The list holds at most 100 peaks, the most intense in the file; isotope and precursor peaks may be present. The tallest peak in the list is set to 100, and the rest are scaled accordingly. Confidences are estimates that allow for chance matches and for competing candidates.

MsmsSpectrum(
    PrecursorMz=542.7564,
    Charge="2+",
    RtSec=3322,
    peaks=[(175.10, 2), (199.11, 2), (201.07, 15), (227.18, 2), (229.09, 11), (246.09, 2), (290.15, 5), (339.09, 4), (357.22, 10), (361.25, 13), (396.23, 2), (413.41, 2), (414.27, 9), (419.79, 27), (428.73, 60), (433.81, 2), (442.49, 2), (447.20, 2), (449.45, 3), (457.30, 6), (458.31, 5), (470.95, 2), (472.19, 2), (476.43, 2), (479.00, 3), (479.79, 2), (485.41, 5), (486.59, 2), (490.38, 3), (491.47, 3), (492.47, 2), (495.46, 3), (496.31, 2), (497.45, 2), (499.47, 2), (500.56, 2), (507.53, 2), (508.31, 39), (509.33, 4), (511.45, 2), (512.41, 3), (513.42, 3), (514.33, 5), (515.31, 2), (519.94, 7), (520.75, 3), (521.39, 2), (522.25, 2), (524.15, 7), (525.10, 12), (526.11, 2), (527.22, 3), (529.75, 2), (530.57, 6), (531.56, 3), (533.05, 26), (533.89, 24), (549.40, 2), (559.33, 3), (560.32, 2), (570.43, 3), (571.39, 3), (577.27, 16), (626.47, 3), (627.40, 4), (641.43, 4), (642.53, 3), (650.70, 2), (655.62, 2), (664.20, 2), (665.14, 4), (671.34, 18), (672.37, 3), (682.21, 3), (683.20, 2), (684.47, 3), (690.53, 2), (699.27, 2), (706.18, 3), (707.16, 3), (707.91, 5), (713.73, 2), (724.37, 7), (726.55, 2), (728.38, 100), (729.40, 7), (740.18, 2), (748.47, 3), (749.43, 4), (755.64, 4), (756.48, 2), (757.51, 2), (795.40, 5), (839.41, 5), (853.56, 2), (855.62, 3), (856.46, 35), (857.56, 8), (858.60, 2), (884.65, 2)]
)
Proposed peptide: DLQGYFADR
ID confidence: very high, 99%
Calculated monoisotopic mass: 1083.4985 Da
Share of listed intensity explained: 59%
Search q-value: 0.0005
Neutral mass: 1083.498 Da
Residues whose order the peaks leave open: D1-L2
Fragment assignments: y1 = 175.10, y2 = 290.15, y3 = 361.25, y4 = 508.31, y5 = 671.34, y6 = 728.38, y7 = 856.46, y7^2+ = 428.73, b2 = 229.09, b3 = 357.22, b4 = 414.27, b5 = 577.27, b6 = 724.37, b7 = 795.40, y7-17 = 839.41, y7-18^2+ = 419.79, b5-18 = 559.33, a2 = 201.07, y4 M+1 = 509.33, y5 M+1 = 672.37, y6 M+1 = 729.40, y7 M+1 = 857.56

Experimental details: Proteins were digested with trypsin. Spectra were acquired by CID fragmentation; the instrument was LTQ Orbitrap Velos. Fragment m/z values are accurate only to about 0.5.